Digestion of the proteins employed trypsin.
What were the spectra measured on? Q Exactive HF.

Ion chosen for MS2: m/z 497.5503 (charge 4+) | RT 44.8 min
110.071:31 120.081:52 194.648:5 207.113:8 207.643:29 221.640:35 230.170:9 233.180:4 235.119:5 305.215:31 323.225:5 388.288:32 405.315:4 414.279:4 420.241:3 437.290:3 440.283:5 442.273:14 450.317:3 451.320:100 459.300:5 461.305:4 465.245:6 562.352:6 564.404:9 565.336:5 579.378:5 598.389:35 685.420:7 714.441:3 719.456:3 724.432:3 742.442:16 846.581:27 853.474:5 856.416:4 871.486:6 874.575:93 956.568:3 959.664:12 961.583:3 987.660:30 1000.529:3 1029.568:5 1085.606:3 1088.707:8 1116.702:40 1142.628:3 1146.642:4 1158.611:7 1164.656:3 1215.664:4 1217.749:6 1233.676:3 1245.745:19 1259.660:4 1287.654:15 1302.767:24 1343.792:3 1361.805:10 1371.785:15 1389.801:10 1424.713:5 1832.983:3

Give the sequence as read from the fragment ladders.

The neutral mass calculated from the precursor m/z 497.5503 and charge 4+ is 1986.172 Da.

Here is the y series, read from the C-terminus and starting from water plus a proton (19.018):
y1 451.320: +432.302 = K(+304.21)
y2 598.389: +147.069 = F
y3 685.420: +87.031 = S
y4 742.442: +57.022 = G
y5 871.486: +129.044 = E
y6 1000.529: +129.043 = E
From the last y ion up to MH+: 986.65 = a gap that this step does not resolve

b series (read from the N-terminus; start 1.007, a proton):
b1 442.273: +441.266 = H with the terminal +304.21
b2 874.575: +432.302 = K(+304.21)
b3 987.660: +113.085 = L/I
b4 1116.702: +129.042 = E
b5 1245.745: +129.043 = E
b6 1302.767: +57.022 = G
b7 1389.801: +87.034 = S
Taking water and the last b ion from MH+ leaves 579.37 = a gap consistent with F + K(+304.21)

Record: peptide [TMTpro]-HK[TMTpro]LEEGSFK[TMTpro], matched; mass 1986.172 Da, calculated. The mass differences alone cannot distinguish L from I.

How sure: 99%
Fragment ions:
110.071,Imm-H
120.081,Imm-F
221.640,b(1) 2+
305.215,tag ion
414.279,a(1)
442.273,b(1)
451.320,y(1)
598.389,y(2)
685.420,y(3)
724.432,y(4)-H2O
742.442,y(4)
846.581,a(2)
853.474,y(5)-H2O
871.486,y(5)
874.575,b(2)
959.664,a(3)
987.660,b(3)
1000.529,y(6)
1088.707,a(4)
1116.702,b(4)
1217.749,a(5)
1245.745,b(5)
1302.767,b(6)
1361.805,a(7)
1371.785,b(7)-H2O
1389.801,b(7)